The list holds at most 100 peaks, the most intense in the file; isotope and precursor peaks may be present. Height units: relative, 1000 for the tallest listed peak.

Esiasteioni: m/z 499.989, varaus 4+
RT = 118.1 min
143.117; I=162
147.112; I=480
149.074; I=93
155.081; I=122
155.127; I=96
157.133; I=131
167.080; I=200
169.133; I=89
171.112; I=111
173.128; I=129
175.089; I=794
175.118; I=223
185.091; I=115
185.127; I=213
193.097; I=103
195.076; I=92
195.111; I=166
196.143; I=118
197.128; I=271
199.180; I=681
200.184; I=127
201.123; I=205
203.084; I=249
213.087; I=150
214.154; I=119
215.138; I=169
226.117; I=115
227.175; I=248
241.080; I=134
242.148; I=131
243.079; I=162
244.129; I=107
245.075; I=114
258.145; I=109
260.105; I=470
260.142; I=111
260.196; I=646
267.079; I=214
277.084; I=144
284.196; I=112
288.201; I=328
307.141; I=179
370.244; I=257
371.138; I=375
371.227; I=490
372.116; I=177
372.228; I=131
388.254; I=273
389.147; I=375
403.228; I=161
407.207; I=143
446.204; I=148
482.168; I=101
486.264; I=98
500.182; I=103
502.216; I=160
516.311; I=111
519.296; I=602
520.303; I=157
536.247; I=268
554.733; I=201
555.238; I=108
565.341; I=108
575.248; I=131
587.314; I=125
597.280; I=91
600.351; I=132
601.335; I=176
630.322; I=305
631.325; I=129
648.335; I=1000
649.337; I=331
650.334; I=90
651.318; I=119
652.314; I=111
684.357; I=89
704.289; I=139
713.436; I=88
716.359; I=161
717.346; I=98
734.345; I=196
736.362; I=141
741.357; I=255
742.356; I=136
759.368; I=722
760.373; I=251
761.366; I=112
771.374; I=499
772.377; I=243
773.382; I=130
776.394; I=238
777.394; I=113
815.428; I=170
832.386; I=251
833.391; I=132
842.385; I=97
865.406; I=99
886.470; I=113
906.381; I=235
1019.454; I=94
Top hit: AMKDEEKM(ox)EIQEMQLK - toss-up, 50%; alternatively AMKDEEKM(ox)ELQEMQLK - toss-up, 50%
Precursor neutral mass: 1995.927 Da
Annotated peaks for the first candidate:
| m/z | ion |
|---|---|
| 147.112 | y1 |
| 175.089 | a2 |
| 203.084 | b2 |
| 260.196 | y2 |
| 370.244 | y3-H2O |
| 371.138 | int QEM-H2O |
| 371.227 | y3-NH3 |
| 372.228 | y3-NH3 iso1 |
| 388.254 | y3 |
| 389.147 | int QEM |
| 446.204 | b4 |
| 502.216 | int KDEE |
| 519.296 | y4 |
| 520.303 | y4 iso1 |
| 554.733 | b9(2+) |
| 555.238 | b9(2+) iso1 |
| 575.248 | b5 |
| 630.322 | y5-H2O |
| 631.325 | y5-H2O iso1 |
| 648.335 | y5 |
| 649.337 | y5 iso1 |
| 650.334 | y5 iso2 |
| 704.289 | b6 |
| 759.368 | y6-NH3 |
| 760.373 | y6-NH3 iso1 |
| 776.394 | y6 |
| 777.394 | y6 iso1 |
| 832.386 | b7 |
| 833.391 | b7 iso1 |

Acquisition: Sample organism: Homo sapiens. Peptides were produced with trypsin as the protease. Method used for fragmentation: HCD.